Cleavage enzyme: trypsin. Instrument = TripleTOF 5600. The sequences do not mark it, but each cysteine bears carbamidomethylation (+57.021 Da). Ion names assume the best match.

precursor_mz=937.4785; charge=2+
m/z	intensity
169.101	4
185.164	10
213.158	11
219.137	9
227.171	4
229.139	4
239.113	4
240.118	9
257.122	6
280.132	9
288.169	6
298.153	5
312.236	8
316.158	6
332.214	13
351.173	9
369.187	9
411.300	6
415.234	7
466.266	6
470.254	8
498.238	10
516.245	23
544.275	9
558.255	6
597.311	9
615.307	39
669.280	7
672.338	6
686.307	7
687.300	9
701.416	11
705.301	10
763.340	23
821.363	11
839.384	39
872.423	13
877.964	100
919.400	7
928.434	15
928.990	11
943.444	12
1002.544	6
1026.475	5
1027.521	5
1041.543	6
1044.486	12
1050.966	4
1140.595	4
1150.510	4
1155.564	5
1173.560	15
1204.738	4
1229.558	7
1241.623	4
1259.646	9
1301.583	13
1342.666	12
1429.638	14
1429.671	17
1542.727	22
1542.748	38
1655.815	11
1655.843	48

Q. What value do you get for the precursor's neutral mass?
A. It is 1872.942 Da, since (m/z − 1.00728) × 2 gives that value.

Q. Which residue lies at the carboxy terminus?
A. Threonine (T)

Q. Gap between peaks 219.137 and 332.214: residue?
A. A gap of 113.077 fits leucine or isoleucine (L/I), residue mass 113.084.

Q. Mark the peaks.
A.
y2 219.137
y3 332.214
y6 701.416
y9 1002.544
y11 1259.646
b5 516.245
b6 615.307
b8 872.423
b9 943.444
b10 1044.486
b11 1173.560
b12 1301.583
b13 1429.671
b14 1542.748
b15 1655.815
y11-H2O 1241.623
y15-H2O 1655.843
b3-H2O 280.132
b4-H2O 351.173
b5-H2O 498.238
b6-H2O 597.311
b10-H2O 1026.475
int LV-CO 185.164
int LV 213.158
int QQ 257.122
int PAFV 415.234
int PAFVE 544.275
int PAFVEQ 672.338

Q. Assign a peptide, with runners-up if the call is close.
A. EAPAFVEQATEQQILVT
Confidence in the match: confident

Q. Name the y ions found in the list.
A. y2, y3, y6, y9 and y11.

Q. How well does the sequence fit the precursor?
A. With a calculated m/z of 937.4807, the error comes to -2.4 ppm.

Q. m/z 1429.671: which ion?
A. m/z 1429.671 is identified as b13, representing the first 13 residues (EAPAFVEQATEQQ), charge 1+.